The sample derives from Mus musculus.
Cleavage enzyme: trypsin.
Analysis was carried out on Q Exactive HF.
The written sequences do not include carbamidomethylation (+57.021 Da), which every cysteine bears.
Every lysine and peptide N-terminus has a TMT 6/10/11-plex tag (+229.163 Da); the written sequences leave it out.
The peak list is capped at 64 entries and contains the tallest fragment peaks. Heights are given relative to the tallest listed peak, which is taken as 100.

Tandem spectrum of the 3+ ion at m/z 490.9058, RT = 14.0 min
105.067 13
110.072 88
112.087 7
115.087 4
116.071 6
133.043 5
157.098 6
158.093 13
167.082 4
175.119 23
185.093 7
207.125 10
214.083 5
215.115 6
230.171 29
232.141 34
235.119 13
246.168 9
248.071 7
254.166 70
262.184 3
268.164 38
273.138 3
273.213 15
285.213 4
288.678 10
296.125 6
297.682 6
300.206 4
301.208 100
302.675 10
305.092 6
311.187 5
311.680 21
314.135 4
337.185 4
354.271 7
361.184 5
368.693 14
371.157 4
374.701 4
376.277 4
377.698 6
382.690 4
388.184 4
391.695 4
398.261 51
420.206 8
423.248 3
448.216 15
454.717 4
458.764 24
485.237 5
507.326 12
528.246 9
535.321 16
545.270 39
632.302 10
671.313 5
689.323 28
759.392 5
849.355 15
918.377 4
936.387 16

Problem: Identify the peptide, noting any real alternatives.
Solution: APHSCGSPSEGR
P(correct): 0.99

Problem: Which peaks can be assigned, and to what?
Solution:
- H immonium, 110.072
- R-NH3 immonium, 112.087
- C(cam) immonium, 133.043
- internal-SP-CO, 157.098
- y1-NH3, 158.093
- internal-SP-H2O, 167.082
- y1, 175.119
- internal-SP, 185.093
- internal-PH-CO, 207.125
- y2-NH3, 215.115
- intact tag, 230.171
- y2, 232.141
- internal-PH, 235.119
- internal-SC, 248.071
- b3++, 268.164
- y5++, 273.138
- a1, 273.213
- internal-PSE-H2O, 296.125
- b1, 301.208
- b4-H2O++, 302.675
- internal-SCG, 305.092
- b4++, 311.680
- internal-PSE, 314.135
- y3, 361.184
- internal-PSEG, 371.157
- b5-H2O++, 382.690
- b5++, 391.695
- b2, 398.261
- b6++, 420.206
- y4, 448.216
- b7-H2O++, 454.717
- a3, 507.326
- y5-NH3, 528.246
- b3, 535.321
- y5, 545.270
- y6, 632.302
- y7-H2O, 671.313
- y7, 689.323
- y8, 849.355
- y9-H2O, 918.377
- y9, 936.387